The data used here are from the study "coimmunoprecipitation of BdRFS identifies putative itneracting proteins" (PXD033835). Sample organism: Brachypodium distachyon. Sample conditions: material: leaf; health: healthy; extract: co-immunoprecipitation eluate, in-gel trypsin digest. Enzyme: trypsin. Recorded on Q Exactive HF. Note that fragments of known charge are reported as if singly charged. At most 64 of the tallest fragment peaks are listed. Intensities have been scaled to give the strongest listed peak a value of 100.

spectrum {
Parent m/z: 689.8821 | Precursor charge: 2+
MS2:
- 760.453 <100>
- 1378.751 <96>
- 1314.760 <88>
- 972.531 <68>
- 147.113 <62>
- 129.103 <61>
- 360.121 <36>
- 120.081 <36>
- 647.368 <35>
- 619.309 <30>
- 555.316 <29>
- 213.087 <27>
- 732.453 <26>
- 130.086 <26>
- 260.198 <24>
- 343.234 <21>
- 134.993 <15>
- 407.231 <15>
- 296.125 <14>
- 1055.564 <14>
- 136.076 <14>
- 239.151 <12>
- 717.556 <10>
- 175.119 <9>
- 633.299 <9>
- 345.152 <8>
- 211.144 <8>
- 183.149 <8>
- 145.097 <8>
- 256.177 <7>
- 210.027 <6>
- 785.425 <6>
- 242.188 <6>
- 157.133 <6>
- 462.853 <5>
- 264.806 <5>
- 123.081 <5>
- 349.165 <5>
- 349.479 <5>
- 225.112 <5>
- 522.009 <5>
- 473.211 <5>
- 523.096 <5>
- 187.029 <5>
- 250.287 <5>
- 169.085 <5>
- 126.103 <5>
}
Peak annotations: 147.113: y1, 260.198: y2, 407.231: y3, 619.309: y5, 256.177: b2, 647.368: b5, 760.453: b6, 972.531: b8, 129.103: y1-H2O, 130.086: y1-NH3, 242.188: y2-H2O, 343.234: y3-CH4SO, 555.316: y5-CH4SO, 239.151: b2-NH3, 1055.564: b9-CH4SO, 732.453: a6, 1378.751: p, 183.149: internal IP-CO, 211.144: internal IP, 213.087: internal PD, 360.121: internal PDM(+15.99), 120.081: imm. F
Proposed sequence: VRFMIIPDM(+15.99)LK
ID confidence: secure, 99%
Other possibilities: none close
Molecular formula: C63H107N15O15S2 | Share of listed intensity explained: 74% | Bonds covered: 6 of 10 | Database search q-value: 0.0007